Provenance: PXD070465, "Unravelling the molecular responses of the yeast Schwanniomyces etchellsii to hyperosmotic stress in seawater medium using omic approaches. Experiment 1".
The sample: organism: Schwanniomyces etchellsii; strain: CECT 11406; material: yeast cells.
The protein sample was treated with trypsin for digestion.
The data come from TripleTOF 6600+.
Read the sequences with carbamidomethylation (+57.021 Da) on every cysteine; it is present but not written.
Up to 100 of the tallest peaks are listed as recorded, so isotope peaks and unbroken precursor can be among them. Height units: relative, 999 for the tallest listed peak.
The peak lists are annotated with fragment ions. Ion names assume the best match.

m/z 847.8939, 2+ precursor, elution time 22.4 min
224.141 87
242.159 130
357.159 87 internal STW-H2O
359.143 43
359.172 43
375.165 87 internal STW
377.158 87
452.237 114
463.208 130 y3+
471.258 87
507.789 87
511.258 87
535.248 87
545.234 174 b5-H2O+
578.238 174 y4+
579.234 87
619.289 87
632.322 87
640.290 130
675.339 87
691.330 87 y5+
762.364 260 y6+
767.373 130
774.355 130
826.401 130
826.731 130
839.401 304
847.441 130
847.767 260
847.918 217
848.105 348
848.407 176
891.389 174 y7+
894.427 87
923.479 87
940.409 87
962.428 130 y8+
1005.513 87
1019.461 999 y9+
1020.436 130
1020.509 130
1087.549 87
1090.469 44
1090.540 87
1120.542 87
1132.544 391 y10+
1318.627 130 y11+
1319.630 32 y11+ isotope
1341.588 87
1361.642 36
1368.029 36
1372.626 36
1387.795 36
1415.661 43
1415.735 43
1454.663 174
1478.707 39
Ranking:
1) STSTWLGAEAIDQCR - very strong, 99%
Modified residues: only the fixed ones | Chemical formula: C70H111N21O26S | Error: +0.2 ppm | Share of listed intensity explained: 38% | Bonds covered: 9 of 14 | Observed mass: 1693.773 Da